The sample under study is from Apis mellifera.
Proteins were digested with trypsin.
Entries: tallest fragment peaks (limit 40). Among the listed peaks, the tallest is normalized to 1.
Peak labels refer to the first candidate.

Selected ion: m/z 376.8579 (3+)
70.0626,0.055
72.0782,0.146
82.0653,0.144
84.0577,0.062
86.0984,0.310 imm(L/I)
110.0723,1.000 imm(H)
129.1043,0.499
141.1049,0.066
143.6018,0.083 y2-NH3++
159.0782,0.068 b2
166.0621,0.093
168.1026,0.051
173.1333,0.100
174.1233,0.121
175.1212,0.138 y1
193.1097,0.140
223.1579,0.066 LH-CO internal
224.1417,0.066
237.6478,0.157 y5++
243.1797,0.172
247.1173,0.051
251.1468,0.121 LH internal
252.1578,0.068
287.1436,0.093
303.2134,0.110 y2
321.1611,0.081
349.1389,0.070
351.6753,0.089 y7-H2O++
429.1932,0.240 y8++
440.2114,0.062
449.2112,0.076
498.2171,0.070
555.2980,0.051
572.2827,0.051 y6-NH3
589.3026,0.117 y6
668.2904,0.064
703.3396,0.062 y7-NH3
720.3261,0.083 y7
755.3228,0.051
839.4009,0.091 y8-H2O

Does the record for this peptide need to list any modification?
Nope.

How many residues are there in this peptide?
Its length is 11 residues.

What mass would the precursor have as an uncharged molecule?
Mass (neutral) 1127.552 Da, computed as (m/z − 1.00728) × 3.

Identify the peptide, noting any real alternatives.
ASLHMDGGGKR (very high)

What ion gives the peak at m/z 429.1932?
At m/z 429.1932 the ion is y8++, which denotes the last 8 residues (HMDGGGKR), charge 2+.

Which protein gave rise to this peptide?
glyceraldehyde-3-phosphate dehydrogenase (phosphorylating) (413924, A0A7M7GYR6), residues 131 to 141.